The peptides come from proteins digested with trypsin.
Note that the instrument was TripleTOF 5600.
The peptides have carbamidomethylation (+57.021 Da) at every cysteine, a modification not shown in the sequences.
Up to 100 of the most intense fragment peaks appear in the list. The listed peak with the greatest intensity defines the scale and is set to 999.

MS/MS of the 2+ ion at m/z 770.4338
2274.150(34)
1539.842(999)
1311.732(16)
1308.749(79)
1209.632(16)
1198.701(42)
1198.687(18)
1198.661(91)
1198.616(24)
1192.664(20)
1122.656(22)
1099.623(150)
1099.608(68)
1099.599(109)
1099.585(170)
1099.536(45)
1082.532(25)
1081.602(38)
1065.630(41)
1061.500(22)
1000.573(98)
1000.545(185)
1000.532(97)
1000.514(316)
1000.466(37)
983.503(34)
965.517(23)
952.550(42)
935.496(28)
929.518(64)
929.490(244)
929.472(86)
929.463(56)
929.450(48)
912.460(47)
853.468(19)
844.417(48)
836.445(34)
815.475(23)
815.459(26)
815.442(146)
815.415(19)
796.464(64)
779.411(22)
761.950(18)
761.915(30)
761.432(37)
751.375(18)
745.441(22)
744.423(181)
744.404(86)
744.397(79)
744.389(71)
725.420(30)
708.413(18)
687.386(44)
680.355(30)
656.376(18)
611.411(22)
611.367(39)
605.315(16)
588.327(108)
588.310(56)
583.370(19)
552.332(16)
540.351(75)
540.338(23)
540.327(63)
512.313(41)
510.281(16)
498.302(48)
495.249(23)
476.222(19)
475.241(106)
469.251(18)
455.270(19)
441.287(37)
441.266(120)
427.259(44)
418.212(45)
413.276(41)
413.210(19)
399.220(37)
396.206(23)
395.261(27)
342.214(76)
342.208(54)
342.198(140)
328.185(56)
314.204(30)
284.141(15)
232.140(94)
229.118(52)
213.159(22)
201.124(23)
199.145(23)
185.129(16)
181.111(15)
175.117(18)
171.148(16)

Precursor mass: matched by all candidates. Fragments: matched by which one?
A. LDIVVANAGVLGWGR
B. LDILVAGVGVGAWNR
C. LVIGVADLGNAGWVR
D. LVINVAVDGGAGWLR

A
Matched b and y ions stand at 26 for A, 9 for B, 4 for C and 2 for D.

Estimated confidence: 99%
What each peak is: 175.12 y1 | 232.14 y2 | 418.21 y3 | 475.24 y4 | 588.33 y5 | 687.39 y6 | 744.42 y7 | 815.46 y8 | 929.49 y9 | 1000.53 y10 | 1099.60 y11 | 1198.66 y12 | 1311.73 y13 | 656.38 y13++ | 229.12 b2 | 342.20 b3 | 441.27 b4 | 540.34 b5 | 611.37 b6 | 725.42 b7 | 796.46 b8 | 853.47 b9 | 952.55 b10 | 1065.63 b11 | 1122.66 b12 | 1308.75 b13 | 912.46 y9-NH3 | 983.50 y10-NH3 | 708.41 b7-NH3 | 779.41 b8-NH3 | 836.45 b9-NH3 | 935.50 b10-NH3 | 201.12 a2 | 314.20 a3 | 413.28 a4 | 761.43 p-H2O++ | 761.92 p-NH3++ | 1539.84 p | 328.19 DIV internal | 427.26 DIVV internal